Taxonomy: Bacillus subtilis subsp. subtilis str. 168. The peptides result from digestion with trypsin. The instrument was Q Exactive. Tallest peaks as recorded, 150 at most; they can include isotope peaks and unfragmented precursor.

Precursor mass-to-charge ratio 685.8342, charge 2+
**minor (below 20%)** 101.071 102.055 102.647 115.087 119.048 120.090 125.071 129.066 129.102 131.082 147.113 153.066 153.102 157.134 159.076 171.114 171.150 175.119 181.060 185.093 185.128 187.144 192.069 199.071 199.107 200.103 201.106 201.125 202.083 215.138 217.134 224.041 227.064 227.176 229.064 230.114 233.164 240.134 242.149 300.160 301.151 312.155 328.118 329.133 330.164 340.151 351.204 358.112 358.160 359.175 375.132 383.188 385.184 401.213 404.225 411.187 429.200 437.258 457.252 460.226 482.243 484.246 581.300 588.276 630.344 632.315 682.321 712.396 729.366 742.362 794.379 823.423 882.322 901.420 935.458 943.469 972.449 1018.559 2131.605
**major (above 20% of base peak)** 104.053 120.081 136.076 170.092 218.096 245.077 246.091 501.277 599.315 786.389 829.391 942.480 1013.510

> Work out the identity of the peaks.
829.39 is y7, 245.08 is b2, 120.08 is immonium F, 104.05 is immonium M, 942.48 is y8, 1013.51 is y9, 411.19 is b4-H2O, 682.32 is y6, 358.16 is b3, 340.15 is b3-H2O, 429.20 is b4, 482.24 is y4, 129.10 is y1-H2O, 147.11 is y1, 351.20 is y3, 227.06 is b2-H2O, 330.16 is a3, 102.06 is a1

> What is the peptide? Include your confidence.
EDIALFAEMGFK (99%)

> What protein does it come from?
Aryl-phospho-beta-D-glucosidase BglH (bglH, P40740), residues 70 to 81.

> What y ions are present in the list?
y1, y3, y4, y6, y7, y8 and y9.

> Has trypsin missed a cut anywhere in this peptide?
Zero missed sites.